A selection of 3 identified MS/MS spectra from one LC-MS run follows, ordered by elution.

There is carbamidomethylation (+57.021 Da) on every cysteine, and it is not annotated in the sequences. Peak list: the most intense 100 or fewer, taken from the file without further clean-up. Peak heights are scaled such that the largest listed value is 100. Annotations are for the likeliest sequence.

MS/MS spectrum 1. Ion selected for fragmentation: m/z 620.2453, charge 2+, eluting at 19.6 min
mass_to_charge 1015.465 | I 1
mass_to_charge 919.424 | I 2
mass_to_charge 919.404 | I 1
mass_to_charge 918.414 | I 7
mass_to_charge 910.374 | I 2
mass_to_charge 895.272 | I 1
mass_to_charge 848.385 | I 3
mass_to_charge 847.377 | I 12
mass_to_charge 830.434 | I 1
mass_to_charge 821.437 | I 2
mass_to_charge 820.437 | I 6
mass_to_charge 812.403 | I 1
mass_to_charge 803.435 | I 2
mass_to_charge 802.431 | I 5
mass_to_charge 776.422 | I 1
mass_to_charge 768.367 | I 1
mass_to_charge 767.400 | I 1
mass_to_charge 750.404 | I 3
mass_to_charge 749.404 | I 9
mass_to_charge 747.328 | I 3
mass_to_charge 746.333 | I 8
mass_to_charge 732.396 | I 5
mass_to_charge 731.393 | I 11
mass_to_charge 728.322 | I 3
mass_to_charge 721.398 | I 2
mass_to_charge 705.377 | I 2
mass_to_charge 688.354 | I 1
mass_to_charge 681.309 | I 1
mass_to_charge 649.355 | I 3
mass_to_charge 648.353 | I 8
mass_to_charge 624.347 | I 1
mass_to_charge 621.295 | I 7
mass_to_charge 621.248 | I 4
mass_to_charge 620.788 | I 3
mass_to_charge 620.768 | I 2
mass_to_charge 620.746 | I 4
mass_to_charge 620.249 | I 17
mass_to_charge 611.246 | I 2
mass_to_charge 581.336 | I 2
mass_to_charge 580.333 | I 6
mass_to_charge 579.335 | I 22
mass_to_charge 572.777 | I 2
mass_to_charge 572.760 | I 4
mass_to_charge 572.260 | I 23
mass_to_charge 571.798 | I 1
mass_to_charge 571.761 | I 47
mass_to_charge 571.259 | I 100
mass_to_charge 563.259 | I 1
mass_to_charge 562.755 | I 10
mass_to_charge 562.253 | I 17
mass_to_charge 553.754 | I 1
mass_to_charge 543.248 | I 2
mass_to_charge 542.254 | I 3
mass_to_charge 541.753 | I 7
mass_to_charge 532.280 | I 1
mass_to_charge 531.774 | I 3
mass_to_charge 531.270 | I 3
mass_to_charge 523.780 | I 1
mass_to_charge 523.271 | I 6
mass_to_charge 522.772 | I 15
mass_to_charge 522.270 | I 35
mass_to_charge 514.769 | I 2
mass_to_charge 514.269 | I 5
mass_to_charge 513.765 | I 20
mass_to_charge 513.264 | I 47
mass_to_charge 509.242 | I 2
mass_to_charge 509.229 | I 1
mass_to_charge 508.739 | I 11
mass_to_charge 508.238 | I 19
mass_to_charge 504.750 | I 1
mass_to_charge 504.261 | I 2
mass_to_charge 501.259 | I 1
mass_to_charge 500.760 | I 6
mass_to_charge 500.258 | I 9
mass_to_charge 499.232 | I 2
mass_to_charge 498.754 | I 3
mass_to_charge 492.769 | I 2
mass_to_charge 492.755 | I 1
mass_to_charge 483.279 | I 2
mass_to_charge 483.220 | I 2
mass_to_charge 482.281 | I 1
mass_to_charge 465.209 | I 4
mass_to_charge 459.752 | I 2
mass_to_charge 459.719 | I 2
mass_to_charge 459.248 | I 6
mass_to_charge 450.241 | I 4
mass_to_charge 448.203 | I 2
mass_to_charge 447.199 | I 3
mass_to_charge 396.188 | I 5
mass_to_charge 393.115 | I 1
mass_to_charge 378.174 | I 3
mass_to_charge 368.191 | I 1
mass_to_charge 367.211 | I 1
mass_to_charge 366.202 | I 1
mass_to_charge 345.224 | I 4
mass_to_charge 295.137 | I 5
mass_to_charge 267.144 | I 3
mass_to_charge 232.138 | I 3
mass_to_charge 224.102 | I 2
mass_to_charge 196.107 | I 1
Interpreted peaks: 232.138: y2; 345.224: y3; 482.281: y4; 579.335: y5; 746.333: y6; 847.377: y7; 918.414: y8; 1015.465: y9; 508.238: y9^2; 393.115: b4; 895.272: b8; 648.353: y6-98; 728.322: y6-18; 749.404: y7-98; 820.437: y8-98; 459.248: y9-98^2; 499.232: y9-18^2; 224.102: b3-98; 295.137: b4-98; 396.188: b5-98; 910.374: b9-98; 571.259: precursor-98^2; 611.246: precursor-18^2; 620.249: precursor^2; 459.752: y9-98^2 M+1; 508.739: y9^2 M+1; 509.242: y9^2 M+2; 571.761: precursor-98^2 M+1; 572.260: precursor-98^2 M+2; 572.760: precursor-98^2 M+3; 580.333: y5 M+1; 581.336: y5 M+2; 620.746: precursor^2 M+1; 621.248: precursor^2 M+2; 649.355: y6-98 M+1; 750.404: y7-98 M+1; 821.437: y8-98 M+1; 848.385: y7 M+1; 919.424: y8 M+1
Peptide candidates:
1. GS[+79.9663]PATS[+79.9663]PHLGR 0.99

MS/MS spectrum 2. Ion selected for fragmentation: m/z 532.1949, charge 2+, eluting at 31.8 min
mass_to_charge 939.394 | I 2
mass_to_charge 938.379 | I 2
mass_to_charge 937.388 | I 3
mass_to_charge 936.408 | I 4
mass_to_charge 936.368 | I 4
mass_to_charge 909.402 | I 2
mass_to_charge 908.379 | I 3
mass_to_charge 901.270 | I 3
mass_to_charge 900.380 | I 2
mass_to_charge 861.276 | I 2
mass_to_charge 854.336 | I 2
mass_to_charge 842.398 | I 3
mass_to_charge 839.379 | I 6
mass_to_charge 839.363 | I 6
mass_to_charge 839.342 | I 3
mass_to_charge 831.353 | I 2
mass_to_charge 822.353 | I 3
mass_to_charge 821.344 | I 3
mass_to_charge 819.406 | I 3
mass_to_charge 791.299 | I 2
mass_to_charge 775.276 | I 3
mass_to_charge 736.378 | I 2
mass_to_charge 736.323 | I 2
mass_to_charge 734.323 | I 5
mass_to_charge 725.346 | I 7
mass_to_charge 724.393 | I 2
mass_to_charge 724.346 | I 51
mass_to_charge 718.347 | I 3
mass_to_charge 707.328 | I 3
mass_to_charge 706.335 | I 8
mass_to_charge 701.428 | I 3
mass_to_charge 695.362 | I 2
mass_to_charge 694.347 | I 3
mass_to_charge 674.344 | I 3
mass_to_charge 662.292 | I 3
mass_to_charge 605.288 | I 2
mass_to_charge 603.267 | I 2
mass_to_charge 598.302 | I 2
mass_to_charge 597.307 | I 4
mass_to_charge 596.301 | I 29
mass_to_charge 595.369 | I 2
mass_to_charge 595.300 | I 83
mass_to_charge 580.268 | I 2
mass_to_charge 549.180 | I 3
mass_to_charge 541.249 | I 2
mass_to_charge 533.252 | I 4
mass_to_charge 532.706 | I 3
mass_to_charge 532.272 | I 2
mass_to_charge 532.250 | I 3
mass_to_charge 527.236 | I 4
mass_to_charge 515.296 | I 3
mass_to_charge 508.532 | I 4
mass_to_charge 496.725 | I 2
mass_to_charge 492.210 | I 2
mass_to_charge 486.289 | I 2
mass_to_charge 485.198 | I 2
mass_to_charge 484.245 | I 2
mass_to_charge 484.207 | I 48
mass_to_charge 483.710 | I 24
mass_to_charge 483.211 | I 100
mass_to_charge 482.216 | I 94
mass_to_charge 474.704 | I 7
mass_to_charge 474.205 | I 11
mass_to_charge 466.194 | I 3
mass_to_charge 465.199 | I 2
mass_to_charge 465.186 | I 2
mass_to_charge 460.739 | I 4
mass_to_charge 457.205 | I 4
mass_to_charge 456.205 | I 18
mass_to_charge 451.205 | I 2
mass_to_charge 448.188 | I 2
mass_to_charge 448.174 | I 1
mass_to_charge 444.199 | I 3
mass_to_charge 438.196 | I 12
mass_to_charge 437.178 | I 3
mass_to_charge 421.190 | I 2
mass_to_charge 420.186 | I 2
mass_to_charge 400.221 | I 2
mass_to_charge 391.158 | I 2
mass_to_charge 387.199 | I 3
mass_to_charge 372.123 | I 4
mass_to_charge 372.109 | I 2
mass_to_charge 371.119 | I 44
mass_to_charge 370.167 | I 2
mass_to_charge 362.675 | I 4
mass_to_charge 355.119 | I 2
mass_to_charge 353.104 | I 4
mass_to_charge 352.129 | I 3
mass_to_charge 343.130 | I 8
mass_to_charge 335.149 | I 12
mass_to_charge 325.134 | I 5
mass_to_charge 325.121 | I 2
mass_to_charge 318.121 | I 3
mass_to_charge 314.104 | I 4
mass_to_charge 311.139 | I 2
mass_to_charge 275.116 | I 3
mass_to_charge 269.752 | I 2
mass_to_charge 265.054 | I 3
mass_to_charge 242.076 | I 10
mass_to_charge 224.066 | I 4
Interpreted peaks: 335.149: y2; 482.216: y3; 595.300: y4; 724.346: y5; 362.675: y5^2; 839.363: y6; 420.186: y6^2; 318.121: y2-17; 465.186: y3-17; 706.335: y5-18; 242.076: b3-98; 371.119: b4-98; 484.207: b5-98; 791.299: b7-98; 483.211: precursor-98^2; 421.190: IFC internal; 372.123: b4-98 M+1; 483.710: precursor-98^2 M+1; 596.301: y4 M+1; 597.307: y4 M+2; 725.346: y5 M+1
Peptide candidates:
1. GS[+79.9663]DEIFCR 0.99

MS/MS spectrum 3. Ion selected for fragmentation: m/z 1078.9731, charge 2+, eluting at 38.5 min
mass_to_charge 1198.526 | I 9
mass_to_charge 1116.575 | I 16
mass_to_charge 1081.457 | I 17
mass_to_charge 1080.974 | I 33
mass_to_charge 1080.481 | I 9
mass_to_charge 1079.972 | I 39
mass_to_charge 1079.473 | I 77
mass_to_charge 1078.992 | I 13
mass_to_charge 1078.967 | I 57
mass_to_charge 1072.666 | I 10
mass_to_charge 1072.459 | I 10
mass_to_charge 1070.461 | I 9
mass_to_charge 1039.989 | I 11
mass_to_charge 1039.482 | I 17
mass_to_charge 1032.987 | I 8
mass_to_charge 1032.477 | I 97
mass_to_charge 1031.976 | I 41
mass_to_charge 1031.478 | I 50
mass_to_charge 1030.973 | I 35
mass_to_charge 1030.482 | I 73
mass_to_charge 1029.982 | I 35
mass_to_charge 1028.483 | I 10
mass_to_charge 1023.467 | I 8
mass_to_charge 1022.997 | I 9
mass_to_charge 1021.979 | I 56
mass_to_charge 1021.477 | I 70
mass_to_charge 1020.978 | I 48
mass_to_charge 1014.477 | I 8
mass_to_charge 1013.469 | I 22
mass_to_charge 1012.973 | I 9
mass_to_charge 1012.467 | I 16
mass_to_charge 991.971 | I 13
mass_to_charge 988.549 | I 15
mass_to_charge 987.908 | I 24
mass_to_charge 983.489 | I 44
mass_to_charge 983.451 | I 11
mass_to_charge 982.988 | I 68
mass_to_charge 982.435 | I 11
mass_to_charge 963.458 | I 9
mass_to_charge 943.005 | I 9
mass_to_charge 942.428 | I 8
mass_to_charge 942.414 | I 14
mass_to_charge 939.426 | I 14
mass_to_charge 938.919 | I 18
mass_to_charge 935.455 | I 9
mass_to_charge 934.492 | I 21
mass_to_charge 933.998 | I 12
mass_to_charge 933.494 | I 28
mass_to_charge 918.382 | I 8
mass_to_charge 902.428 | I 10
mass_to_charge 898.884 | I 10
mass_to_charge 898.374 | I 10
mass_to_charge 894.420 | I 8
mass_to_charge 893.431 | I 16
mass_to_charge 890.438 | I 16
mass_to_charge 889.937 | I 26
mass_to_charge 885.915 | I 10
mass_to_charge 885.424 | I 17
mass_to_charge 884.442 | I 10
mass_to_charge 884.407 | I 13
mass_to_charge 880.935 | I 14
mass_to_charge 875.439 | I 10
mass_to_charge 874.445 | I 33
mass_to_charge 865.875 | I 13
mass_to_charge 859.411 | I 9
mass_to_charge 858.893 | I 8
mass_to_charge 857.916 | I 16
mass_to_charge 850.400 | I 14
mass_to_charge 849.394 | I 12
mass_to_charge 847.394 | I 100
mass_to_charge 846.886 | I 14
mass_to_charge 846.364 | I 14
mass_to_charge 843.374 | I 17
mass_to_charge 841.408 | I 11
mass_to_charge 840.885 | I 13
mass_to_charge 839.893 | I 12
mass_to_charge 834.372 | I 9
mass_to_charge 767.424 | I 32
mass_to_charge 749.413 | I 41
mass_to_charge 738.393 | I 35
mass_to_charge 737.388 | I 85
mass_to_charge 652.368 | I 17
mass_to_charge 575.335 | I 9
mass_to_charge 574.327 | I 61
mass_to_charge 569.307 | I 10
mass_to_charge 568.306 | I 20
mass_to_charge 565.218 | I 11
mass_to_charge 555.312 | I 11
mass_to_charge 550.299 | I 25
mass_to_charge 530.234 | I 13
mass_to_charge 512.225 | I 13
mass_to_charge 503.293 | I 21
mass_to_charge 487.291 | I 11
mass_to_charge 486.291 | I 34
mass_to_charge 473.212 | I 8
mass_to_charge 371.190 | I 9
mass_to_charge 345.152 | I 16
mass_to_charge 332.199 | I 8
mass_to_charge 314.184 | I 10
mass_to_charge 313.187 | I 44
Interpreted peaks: 503.293: y4; 574.327: y5; 737.388: y6; 874.445: y7; 1116.575: y9; 942.414: y16^2; 345.152: b3; 473.212: b4; 530.234: b5; 857.916: y15-98^2; 898.374: y15-17^2; 893.431: y16-98^2; 512.225: b5-18; 1029.982: precursor-98^2; 1078.967: precursor^2; 371.190: QEL internal; 575.335: y5 M+1; 738.393: y6 M+1; 1030.482: precursor-98^2 M+1; 1079.473: precursor^2 M+1; 1079.972: precursor^2 M+2; 1080.481: precursor^2 M+3
Peptide candidates:
1. SWAQGSS[+79.9663]EQELHYASLQR 0.95

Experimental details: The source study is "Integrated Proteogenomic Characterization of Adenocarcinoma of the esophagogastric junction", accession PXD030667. This sample is of Homo sapiens origin. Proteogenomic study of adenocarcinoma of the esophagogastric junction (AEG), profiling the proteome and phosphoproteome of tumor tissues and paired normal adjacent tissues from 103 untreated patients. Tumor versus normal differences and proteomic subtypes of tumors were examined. Digestion protease: trypsin. The experiment used autoflex as its mass spectrometer.